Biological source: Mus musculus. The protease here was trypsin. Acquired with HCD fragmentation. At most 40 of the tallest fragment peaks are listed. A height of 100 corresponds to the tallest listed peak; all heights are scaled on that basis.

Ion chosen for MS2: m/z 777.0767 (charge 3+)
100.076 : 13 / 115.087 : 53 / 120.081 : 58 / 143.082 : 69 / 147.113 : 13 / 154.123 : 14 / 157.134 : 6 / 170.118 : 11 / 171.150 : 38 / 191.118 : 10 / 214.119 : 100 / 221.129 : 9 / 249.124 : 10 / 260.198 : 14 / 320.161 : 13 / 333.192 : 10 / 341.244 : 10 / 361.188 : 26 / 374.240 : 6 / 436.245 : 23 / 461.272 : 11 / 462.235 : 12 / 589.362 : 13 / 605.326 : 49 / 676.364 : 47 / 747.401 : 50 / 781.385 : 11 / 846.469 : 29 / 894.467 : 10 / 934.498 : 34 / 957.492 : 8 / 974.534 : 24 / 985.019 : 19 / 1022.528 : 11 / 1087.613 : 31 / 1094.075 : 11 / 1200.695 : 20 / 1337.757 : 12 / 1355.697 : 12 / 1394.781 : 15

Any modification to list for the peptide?
Yes, carbamylation on the N-terminus.

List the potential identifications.
(+43.01)-VAFTGSTEVGHLIQVAAGSSNLK 0.90

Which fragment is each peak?
a1 115.09 | Imm-F 120.08 | b1 143.08 | y1 147.11 | b2 214.12 | internal-FT-CO 221.13 | internal-FT 249.12 | y2 260.20 | internal-AFT 320.16 | a3 333.19 | b3 361.19 | y3 374.24 | y4 461.27 | b4 462.24 | y6 605.33 | y7 676.36 | y8 747.40 | y9 846.47 | y19(2+) 934.50 | y10 974.53 | y20(2+) 985.02 | y11 1087.61 | y22(2+) 1094.08 | y12 1200.70 | y13 1337.76 | b13 1355.70 | y14 1394.78

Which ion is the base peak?
You are looking at b2 at m/z 214.119, which corresponds to the first 2 residues (VA), charge 1+.

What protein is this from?
Aldehyde dehydrogenase, mitochondrial (Aldh2, P47738), residues 260 to 282.

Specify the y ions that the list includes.
y1, y2, y3, y4, y6, y7, y8, y9, y10, y11, y12, y13, y14, y19, y20 and y22.